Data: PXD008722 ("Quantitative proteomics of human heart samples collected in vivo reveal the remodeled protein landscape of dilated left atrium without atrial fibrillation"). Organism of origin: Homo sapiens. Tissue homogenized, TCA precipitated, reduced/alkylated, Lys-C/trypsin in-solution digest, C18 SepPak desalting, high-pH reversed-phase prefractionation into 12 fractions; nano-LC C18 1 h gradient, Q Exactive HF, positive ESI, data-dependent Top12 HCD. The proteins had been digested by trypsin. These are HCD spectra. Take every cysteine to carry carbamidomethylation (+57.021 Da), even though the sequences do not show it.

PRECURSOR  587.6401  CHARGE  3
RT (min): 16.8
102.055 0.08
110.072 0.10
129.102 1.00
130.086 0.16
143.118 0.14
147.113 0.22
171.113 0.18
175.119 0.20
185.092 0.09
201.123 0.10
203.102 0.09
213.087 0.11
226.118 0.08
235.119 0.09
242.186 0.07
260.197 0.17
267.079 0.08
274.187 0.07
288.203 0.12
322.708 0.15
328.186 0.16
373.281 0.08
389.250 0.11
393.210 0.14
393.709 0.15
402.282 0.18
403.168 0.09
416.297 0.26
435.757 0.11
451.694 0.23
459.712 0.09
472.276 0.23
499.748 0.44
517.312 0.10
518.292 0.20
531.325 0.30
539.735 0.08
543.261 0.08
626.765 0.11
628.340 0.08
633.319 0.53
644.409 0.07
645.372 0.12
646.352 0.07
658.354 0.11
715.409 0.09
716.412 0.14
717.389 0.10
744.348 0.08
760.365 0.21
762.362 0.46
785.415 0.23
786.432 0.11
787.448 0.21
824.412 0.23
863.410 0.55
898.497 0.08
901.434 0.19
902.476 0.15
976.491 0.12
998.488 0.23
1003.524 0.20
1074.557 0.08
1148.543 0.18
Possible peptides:
  IKDKQGDITEDETIR	0.99
Molecular formula: C73H125N21O29; Precursor mass error: +1.9 ppm; Bonds covered: 11 of 14; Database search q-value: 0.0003; Organism: Homo sapiens
Matched peaks:
102.055 0.08 Imm-E
110.072 0.10 unassigned
129.102 1.00 unassigned
130.086 0.16 unassigned
143.118 0.14 unassigned
147.113 0.22 unassigned
171.113 0.18 unassigned
175.119 0.20 y1+
185.092 0.09 unassigned
201.123 0.10 unassigned
203.102 0.09 unassigned
213.087 0.11 unassigned
226.118 0.08 unassigned
235.119 0.09 unassigned
242.186 0.07 b2+
260.197 0.17 unassigned
267.079 0.08 unassigned
274.187 0.07 unassigned
288.203 0.12 y2+
322.708 0.15 unassigned
328.186 0.16 unassigned
373.281 0.08 unassigned
389.250 0.11 y3+
393.210 0.14 b7++
393.709 0.15 unassigned
402.282 0.18 unassigned
403.168 0.09 unassigned
416.297 0.26 unassigned
435.757 0.11 unassigned
451.694 0.23 unassigned
459.712 0.09 unassigned
472.276 0.23 unassigned
499.748 0.44 unassigned
517.312 0.10 unassigned
518.292 0.20 y4+
531.325 0.30 unassigned
539.735 0.08 unassigned
543.261 0.08 unassigned
626.765 0.11 unassigned
628.340 0.08 unassigned
633.319 0.53 y5+
644.409 0.07 unassigned
645.372 0.12 unassigned
646.352 0.07 unassigned
658.354 0.11 unassigned
715.409 0.09 unassigned
716.412 0.14 unassigned
717.389 0.10 unassigned
744.348 0.08 y6-H2O+
760.365 0.21 y13++
762.362 0.46 y6+
785.415 0.23 b7+
786.432 0.11 unassigned
787.448 0.21 unassigned
824.412 0.23 y14++
863.410 0.55 y7+
898.497 0.08 b8+
901.434 0.19 unassigned
902.476 0.15 unassigned
976.491 0.12 y8+
998.488 0.23 unassigned
1003.524 0.20 unassigned
1074.557 0.08 unassigned
1148.543 0.18 y10+